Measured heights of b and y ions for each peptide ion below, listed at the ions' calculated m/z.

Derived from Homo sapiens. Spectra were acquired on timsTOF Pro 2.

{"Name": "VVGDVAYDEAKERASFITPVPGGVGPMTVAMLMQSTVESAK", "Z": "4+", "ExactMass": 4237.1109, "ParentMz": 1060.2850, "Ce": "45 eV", "mz": [305.1819,434.2245,490.7395,533.2930,541.2980,634.3406,721.3727,849.4312,862.4250,925.9678,940.4700,976.4916,980.4717,1046.0178,1074.5522,1093.5558,1095.5520,1123.0786,1151.5894,1180.1001,1224.5963,1229.6343,1258.1450,1295.6334,1472.2496], "intensity": [83,83,76,62,67,59,68,78,100,90,82,31,78,88,90,65,62,24,46,46,69,78,61,55,56], "annotation": ["y3","y4","y9^2","y5","b6","y6","y7","y8","y16^2","b17^2","y18^2","b18^2","y9","y21^2","b20^2","y10","y22^2","b21^2","b22^2","b23^2","y11","b24^2","b25^2","y12","b29^2"]}

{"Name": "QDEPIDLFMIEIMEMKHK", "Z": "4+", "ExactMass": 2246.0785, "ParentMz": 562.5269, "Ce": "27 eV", "mz": [244.0928,373.1354,402.1988,412.2667,458.7408,470.1881,523.2621,543.3072,579.8041,583.2722,645.3243,672.3497,698.2991,718.8586,775.4006,803.3903,811.3832,832.9141,889.4561,916.4743,958.4517,1045.5168,1089.4921,1158.6010,1289.6415,1436.7098], "intensity": [21,30,22,25,36,24,14,24,63,29,100,38,82,34,23,52,76,23,17,29,24,26,21,32,16,10], "annotation": ["b2","b3","y6^2","y3","y7^2","b4","y8^2","y4","y9^2","b5","y10^2","y5","b6","y11^2","y12^2","y6","b7","y13^2","y14^2","y7","b8","y8","b9","y9","y10","y11"]}

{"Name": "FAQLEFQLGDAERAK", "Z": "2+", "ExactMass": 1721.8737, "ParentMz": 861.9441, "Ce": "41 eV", "mz": [347.1714,574.3307,589.2980,689.3577,736.3665,746.3792,859.4632,864.4250,977.5091,987.5218,1034.5305,1134.5902,1220.5946,1263.6328,1376.7168,1504.7754,1505.7383], "intensity": [88,63,53,54,32,100,59,38,45,50,68,54,38,69,22,64,36], "annotation": ["b3","y5","b5","y6","b6","y7","y8","b7","b8","y9","b9","y10","b11","y11","y12","y13","b13"]}

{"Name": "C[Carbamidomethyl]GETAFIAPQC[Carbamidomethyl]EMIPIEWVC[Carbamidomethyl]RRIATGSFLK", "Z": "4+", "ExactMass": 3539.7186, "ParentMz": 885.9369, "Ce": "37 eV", "mz": [218.0594,347.1020,448.1497,519.1868,652.3665,666.2552,704.3981,779.3392,797.4377,850.3763,947.4291,967.0275,1023.5695,1089.0897,1153.6111,1233.6263,1235.5183,1346.1820,1364.5609,1381.7006], "intensity": [36,94,70,97,20,71,10,100,16,46,21,21,9,21,21,20,15,39,25,26], "annotation": ["b2","b3","b4","b5","y6","b6","y12^2","b7","y13^2","b8","b9","y16^2","y17^2","y18^2","y19^2","y20^2","b11","y22^2","b12","y23^2"]}

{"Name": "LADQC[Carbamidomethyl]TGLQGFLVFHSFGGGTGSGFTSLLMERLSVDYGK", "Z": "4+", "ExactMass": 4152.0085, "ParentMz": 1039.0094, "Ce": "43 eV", "mz": [428.2140,482.2245,588.2446,746.3138,781.4091,859.3978,887.9327,961.4669,987.4564,989.9777,1018.4883,1044.4779,1066.5527,1088.0411,1097.5229,1116.5519,1190.0861,1197.5933,1233.6022,1271.5946], "intensity": [60,81,21,76,63,7,69,8,73,40,68,48,56,63,100,76,43,21,40,82], "annotation": ["b4","y4","b5","b7","y7","b8","b16^2","b17^2","b9","b18^2","b19^2","b10","y9","y21^2","b21^2","y22^2","y23^2","y10","y24^2","b25^2"]}

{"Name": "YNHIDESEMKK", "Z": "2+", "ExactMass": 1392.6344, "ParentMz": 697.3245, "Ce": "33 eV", "mz": [278.1135,406.2483,415.1725,528.2565,622.3229,643.2834,751.3655,866.3924,979.4765,1116.5354,1119.4412,1247.5361], "intensity": [100,44,50,64,39,37,52,45,65,41,31,28], "annotation": ["b2","y3","b3","b4","y5","b5","y6","y7","y8","y9","b9","b10"]}

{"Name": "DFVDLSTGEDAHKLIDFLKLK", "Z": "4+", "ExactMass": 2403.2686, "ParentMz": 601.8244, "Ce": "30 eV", "mz": [263.1026,362.1711,388.2918,477.1980,501.3759,720.9323,763.4713,813.9643,864.4882,908.0042,964.5462,1022.0597,1325.8303], "intensity": [80,48,53,49,40,81,77,39,54,100,62,47,21], "annotation": ["b2","b3","y3","b4","y4","y12^2","y6","y14^2","y15^2","y16^2","y17^2","y18^2","y11"]}

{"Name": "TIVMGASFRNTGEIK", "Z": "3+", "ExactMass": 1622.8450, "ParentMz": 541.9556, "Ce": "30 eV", "mz": [260.1969,314.2074,331.1794,561.7988,590.3094,618.3137,655.8297,705.3639,817.4526,963.5081,964.5211,1051.5531,1122.5902,1179.6117,1310.6521], "intensity": [32,15,14,29,32,29,81,100,9,19,14,9,16,51,3], "annotation": ["y2","b3","y6^2","y10^2","y11^2","b12^2","y12^2","y13^2","y7","b9","y8","y9","y10","y11","y12"]}

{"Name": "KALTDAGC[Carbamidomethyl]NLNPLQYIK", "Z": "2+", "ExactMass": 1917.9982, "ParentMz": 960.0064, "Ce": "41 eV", "mz": [260.1969,529.2980,600.3351,761.4556,875.4985,1158.5571], "intensity": [45,100,70,30,40,63], "annotation": ["y2","b5","b6","y6","y7","b11"]}